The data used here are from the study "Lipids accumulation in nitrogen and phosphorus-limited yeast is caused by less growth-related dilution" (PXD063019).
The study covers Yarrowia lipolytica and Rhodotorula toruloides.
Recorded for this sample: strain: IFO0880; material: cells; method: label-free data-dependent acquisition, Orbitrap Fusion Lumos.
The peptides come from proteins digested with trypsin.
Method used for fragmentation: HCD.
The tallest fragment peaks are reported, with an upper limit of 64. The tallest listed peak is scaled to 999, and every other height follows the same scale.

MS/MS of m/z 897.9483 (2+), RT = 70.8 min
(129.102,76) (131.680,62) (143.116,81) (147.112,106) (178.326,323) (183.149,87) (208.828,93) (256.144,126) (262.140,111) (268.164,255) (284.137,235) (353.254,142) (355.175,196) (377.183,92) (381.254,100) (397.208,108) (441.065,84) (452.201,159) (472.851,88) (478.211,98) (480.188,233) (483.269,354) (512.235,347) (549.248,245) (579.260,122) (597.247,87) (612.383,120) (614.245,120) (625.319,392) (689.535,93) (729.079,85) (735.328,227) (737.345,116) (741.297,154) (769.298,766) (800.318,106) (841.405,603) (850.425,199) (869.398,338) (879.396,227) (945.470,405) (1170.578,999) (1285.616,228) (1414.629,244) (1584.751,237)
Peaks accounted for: 129.102 y1-H2O; 147.112 y1; 183.149 a2; 262.140 y2; 268.164 b3; 353.254 a4; 381.254 b4; 397.208 int PGIE; 478.211 y4; 512.235 int PGIED; 549.248 y5; 625.319 b6; 735.328 y6; 841.405 y15 2+; 850.425 b8; 945.470 y8; 1170.578 y10; 1285.616 y11; 1414.629 y12; 1584.751 y14
Candidate sequences:
1. LPGIEDPQPLWASEDK | 0.99
Modified residues: none
Elemental formula: C81H123N19O27
Monoisotopic mass: 1793.8836 Da
Intensity explained: 54%
Backbone bonds with an ion: 12 of 15
Order not shown by the fragments: P7-Q8, P9-L10, S13-E14